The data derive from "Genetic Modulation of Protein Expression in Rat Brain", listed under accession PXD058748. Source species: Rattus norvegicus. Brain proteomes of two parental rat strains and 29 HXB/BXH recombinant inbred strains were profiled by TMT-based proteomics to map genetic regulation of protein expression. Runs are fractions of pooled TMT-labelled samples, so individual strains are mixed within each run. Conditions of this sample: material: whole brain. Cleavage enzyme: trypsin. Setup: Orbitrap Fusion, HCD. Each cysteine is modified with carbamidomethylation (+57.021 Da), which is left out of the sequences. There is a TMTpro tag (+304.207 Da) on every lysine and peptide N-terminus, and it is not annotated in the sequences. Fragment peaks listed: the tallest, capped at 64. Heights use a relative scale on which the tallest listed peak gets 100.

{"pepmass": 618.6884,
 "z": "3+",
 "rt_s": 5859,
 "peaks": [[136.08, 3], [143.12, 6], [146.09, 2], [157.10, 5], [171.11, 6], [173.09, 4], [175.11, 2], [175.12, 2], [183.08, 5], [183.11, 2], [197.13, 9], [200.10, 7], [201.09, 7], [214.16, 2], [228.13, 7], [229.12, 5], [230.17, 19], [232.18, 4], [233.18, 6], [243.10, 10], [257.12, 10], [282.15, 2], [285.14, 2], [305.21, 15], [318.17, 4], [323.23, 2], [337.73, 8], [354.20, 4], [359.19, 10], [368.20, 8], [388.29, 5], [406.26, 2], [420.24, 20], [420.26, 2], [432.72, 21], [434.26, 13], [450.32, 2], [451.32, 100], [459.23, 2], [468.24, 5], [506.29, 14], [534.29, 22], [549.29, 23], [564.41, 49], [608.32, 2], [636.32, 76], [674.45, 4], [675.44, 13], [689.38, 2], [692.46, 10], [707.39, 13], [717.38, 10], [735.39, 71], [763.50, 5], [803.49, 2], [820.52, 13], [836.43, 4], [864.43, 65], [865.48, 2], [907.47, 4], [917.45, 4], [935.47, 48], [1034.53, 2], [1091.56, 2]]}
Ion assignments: [(451.32, "y1"), (636.32, "b3"), (735.39, "b4"), (864.43, "b5"), (564.41, "y2"), (935.47, "b6"), (549.29, "b2"), (305.21, "cleaved tag"), (434.26, "b1"), (820.52, "y5"), (675.44, "y3-17"), (707.39, "a4"), (717.38, "b4-18"), (257.12, "internal GAQ"), (692.46, "y3"), (228.13, "internal AVG"), (201.09, "internal EA"), (200.10, "internal AQ"), (143.12, "internal AV-28"), (171.11, "internal AV"), (229.12, "internal VE"), (763.50, "y4"), (157.10, "internal VG"), (183.08, "internal EA-18"), (836.43, "a5"), (907.47, "a6"), (674.45, "y3-18"), (173.09, "internal EA-28"), (917.45, "b6-18"), (608.32, "a3"), (1034.53, "b7"), (406.26, "a1"), (803.49, "y5-17"), (1091.56, "b8")]
Possible peptides:
1) EDSVEAVGAQLK (very strong, 99%)
Precursor error: +2.3 ppm; Share of listed intensity explained: 76%; Cleavages seen: 11 of 11; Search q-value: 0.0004; Protein: Phosphatidylinositol 3-kinase regulatory subunit beta (Pik3r2, Q63788); Position in protein: 430-441; Species: Rattus norvegicus; Precursor neutral mass: 1853.043 Da; Order taken from the database: none